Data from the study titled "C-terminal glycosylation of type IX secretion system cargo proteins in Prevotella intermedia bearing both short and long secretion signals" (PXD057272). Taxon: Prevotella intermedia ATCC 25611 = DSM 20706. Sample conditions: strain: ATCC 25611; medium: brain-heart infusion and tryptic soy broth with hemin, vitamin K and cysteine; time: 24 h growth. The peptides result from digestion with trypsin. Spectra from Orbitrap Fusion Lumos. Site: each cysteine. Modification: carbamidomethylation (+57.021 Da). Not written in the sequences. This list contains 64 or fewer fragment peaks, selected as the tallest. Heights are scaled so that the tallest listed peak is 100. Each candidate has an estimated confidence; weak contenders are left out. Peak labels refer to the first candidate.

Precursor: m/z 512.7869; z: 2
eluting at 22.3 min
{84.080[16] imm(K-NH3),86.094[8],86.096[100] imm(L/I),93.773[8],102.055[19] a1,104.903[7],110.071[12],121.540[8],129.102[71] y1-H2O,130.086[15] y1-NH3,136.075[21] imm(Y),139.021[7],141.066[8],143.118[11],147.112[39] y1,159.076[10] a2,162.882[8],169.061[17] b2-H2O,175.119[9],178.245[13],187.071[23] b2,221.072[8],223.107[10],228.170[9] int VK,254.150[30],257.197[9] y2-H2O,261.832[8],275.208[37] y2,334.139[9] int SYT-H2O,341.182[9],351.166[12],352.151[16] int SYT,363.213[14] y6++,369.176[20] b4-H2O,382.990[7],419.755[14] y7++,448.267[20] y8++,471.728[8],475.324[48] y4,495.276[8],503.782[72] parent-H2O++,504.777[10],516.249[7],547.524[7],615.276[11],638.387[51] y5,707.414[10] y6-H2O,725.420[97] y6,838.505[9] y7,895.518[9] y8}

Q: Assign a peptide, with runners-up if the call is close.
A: {"EGISYTVKK": "99%"}

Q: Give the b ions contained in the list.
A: b2.

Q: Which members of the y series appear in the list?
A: y1, y2, y4, y5, y6, y7 and y8.